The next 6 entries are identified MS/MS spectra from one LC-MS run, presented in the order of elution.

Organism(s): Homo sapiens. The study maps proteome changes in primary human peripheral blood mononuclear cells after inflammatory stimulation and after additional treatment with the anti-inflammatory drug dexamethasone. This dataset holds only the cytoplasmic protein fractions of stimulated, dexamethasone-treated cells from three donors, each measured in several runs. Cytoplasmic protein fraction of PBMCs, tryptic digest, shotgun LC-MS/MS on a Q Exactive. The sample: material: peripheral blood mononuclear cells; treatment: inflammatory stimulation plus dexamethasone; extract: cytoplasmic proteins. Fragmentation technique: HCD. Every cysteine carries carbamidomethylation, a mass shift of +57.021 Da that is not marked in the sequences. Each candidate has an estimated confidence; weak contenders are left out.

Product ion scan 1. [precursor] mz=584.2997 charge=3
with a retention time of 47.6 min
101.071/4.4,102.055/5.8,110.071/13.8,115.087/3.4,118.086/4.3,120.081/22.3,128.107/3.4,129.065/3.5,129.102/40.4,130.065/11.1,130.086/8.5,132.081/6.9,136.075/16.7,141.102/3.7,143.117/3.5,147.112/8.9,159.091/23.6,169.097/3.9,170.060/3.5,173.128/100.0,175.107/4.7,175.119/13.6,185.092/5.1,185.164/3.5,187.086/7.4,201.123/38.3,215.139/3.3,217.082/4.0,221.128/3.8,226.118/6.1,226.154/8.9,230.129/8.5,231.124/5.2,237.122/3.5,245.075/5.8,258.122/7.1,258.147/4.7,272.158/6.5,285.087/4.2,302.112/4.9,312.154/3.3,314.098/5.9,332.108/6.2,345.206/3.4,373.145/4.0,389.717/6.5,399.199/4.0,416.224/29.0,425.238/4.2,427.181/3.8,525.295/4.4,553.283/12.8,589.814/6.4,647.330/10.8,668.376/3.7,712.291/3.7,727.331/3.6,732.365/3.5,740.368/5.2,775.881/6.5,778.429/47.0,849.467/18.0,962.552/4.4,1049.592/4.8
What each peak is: y1 175.119, y4 416.224, y5 553.283, y7 778.429, y7²⁺ 389.717, y8 849.467, y8²⁺ 425.238, y9 962.552, y10 1049.592, y10²⁺ 525.295, y11²⁺ 589.814, y12²⁺ 647.330, y13²⁺ 740.368, y14²⁺ 775.881, b2 201.123, b3 272.158, y4-NH3 399.199, a2 173.128, internal AP-CO 141.102, internal AP 169.097, internal ES 217.082, internal PK 226.154, internal AW-CO 230.129, internal DE 245.075, internal AW 258.122, internal WD 302.112, internal DES-H2O 314.098, internal DES 332.108, immonium E 102.055, immonium H 110.071, immonium W 159.091
Sequence: SLAWDESLAPKHPGSR (99%)

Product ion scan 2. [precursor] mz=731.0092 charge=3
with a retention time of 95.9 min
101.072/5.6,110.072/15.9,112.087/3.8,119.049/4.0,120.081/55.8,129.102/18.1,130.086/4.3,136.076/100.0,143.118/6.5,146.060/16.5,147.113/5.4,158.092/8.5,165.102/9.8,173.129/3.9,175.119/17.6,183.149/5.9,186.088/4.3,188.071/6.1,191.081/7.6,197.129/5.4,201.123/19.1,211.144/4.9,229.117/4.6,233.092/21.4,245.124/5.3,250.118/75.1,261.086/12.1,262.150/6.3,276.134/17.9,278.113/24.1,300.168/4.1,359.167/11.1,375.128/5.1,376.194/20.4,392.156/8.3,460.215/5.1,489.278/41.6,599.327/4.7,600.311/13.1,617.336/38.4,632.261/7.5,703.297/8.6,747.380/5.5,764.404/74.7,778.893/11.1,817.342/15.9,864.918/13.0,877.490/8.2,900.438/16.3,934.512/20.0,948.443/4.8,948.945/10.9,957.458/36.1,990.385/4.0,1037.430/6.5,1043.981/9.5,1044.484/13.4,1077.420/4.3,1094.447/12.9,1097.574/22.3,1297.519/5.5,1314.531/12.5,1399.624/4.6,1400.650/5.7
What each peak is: y1 175.119, y2 262.150, y3 376.194, y4 489.278, y5 617.336, y6 764.404, y7 877.490, y8 934.512, y9 1097.574, y13²⁺ 778.893, y15²⁺ 864.918, y16²⁺ 900.438, y17²⁺ 957.458, b2 278.113, b3 392.156, b10 1094.447, b12 1314.531, y1-NH3 158.092, y2-NH3 245.124, y3-NH3 359.167, y5-H2O 599.327, y5-NH3 600.311, y5-H2O²⁺ 300.168, y6-NH3 747.380, y17-NH3²⁺ 948.945, b2-NH3 261.086, b3-NH3 375.128, b10-NH3 1077.420, b12-NH3 1297.519, a2 250.118, internal NA 186.088, internal FQ 276.134, internal DRST 460.215, immonium Q 101.072, immonium R-NH3 112.087, immonium F 120.081, immonium Y 136.076
Sequence: NYNAGDRSTDYGIFQINSR (99%)

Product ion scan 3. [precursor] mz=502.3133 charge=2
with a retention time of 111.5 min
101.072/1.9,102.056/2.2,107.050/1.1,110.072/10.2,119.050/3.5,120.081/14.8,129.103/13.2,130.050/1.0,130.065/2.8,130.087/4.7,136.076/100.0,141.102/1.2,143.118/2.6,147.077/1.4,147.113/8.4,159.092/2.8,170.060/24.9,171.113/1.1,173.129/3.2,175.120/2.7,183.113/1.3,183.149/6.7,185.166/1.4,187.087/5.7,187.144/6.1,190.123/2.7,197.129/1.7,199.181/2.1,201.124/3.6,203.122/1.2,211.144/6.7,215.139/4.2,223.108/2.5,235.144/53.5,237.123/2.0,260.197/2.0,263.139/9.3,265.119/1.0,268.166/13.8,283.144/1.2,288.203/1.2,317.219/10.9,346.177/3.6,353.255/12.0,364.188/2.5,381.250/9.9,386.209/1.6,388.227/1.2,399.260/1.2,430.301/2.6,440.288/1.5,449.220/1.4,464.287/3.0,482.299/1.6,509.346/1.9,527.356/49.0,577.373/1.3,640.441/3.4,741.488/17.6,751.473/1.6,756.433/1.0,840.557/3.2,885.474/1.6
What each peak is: y1 147.113, y2 260.197, y3 317.219, y4 430.301, y5 527.356, y6 640.441, y7 741.488, y8 840.557, b2 263.139, b3 364.188, y1-H2O 129.103, y1-NH3 130.087, b3-H2O 346.177, a2 235.144, internal LG-CO 143.118, internal LG 171.113, internal VT-CO 173.129, internal VT-H2O 183.113, internal IP-CO 183.149, internal TI-CO 187.144, internal TI-H2O 197.129, internal VT 201.124, internal IP 211.144, internal TI 215.139, internal PLG 268.166, internal IPLG 381.250, immonium Y 136.076
Sequence: YVTIPLGIK (99%)

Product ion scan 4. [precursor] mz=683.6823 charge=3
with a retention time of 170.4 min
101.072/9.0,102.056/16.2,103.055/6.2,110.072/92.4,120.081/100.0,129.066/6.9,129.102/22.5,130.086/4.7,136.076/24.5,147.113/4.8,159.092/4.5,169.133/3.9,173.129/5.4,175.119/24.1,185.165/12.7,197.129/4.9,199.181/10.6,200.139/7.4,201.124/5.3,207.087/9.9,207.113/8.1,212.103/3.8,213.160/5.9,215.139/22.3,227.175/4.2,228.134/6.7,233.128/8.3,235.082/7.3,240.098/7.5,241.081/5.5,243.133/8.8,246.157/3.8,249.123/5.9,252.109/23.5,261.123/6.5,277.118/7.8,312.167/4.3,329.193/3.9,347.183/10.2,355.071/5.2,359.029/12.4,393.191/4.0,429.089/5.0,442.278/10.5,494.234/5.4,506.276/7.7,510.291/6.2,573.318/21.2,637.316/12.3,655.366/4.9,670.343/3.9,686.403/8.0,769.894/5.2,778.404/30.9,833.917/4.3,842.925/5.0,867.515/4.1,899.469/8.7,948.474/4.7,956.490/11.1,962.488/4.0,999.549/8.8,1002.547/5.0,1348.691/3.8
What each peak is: y1 175.119, y8²⁺ 510.291, y12²⁺ 778.404, y13²⁺ 842.925, y14²⁺ 899.469, y15²⁺ 956.490, b2 252.109, b4 494.234, y5-NH3 655.366, y8-NH3 1002.547, y12-NH3²⁺ 769.894, y13-H2O²⁺ 833.917, b2-NH3 235.082, b3-H2O 347.183, internal NL-CO 200.139, internal LE-CO 215.139, internal NL 228.134, internal PY-CO 233.128, internal LE 243.133, internal FE-CO 249.123, internal PY 261.123, internal FE 277.118, immonium E 102.056, immonium H 110.072, immonium F 120.081, immonium Y 136.076
Sequence: HNLEPYFESFINNLRR (90%)

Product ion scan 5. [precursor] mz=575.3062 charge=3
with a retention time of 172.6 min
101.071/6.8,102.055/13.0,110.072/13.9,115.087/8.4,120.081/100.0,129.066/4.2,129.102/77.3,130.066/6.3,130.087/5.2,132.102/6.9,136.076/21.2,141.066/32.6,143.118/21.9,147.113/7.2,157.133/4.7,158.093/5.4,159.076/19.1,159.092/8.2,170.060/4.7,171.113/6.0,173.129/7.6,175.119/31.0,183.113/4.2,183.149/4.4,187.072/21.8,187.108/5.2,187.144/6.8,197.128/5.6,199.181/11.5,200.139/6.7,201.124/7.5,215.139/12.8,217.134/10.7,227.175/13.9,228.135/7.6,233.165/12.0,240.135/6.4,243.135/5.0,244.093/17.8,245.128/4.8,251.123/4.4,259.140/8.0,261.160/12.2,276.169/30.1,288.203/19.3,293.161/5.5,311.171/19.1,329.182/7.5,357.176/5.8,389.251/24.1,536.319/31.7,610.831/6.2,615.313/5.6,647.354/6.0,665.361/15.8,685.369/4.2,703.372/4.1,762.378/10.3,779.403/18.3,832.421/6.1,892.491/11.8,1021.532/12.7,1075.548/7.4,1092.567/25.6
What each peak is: y1 175.119, y2 276.169, y3 389.251, y4 536.319, y5 665.361, y6 779.403, y7 892.491, y8 1021.532, y9 1092.567, y10²⁺ 610.831, b2 187.072, b3 244.093, b4 357.176, b7 703.372, b8 832.421, y1-NH3 158.093, y2-NH3 259.140, y5-H2O 647.354, y6-NH3 762.378, y9-NH3 1075.548, b6-NH3 615.313, b7-H2O 685.369, a2 159.076, a4 329.182, internal GI-CO 143.118, internal GI 171.113, internal LT-CO 187.144, internal LT-H2O 197.128, internal KA 200.139, internal LT 215.139, internal LN 228.135, internal IF-CO 233.165, internal EL 243.135, internal IF 261.160, immonium E 102.055, immonium F 120.081
Sequence: ADGIFKAELNEFLTR (99%)

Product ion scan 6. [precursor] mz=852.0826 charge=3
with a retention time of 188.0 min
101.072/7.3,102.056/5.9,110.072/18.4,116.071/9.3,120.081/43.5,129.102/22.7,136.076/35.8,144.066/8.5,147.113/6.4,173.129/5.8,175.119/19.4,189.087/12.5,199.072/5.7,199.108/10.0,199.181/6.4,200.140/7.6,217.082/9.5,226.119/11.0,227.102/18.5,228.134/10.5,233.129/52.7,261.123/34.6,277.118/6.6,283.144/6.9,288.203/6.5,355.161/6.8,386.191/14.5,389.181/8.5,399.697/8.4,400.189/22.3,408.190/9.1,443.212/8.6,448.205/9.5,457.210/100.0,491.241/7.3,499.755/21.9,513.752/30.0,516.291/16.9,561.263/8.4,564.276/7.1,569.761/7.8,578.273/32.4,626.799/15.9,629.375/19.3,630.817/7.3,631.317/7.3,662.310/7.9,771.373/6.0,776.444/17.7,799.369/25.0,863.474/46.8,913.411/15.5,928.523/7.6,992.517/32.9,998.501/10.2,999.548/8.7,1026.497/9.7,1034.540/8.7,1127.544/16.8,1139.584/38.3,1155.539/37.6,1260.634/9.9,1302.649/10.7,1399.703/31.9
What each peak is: y1 175.119, y2 288.203, y4 516.291, y5 629.375, y6 776.444, y7 863.474, y8 992.517, y9 1139.584, y10 1302.649, y11 1399.703, b2 217.082, b5 561.263, b6 662.310, b7 799.369, b7²⁺ 400.189, b8 913.411, b8²⁺ 457.210, b9 1026.497, b9²⁺ 513.752, b10 1155.539, b10²⁺ 578.273, b11²⁺ 626.799, b2-H2O 199.072, b8-H2O²⁺ 448.205, b10-NH3²⁺ 569.761, a2 189.087, a7 771.373, a9 998.501, a10 1127.544, internal EP-CO 199.108, internal NL-CO 200.140, internal EP 227.102, internal NL 228.134, internal PY-CO 233.129, internal PY 261.123, internal FE 277.118, internal PYF 408.190, immonium E 102.056, immonium H 110.072, immonium F 120.081, immonium Y 136.076
Sequence: DTSTRTHNLEPYFESFINNLR (99%)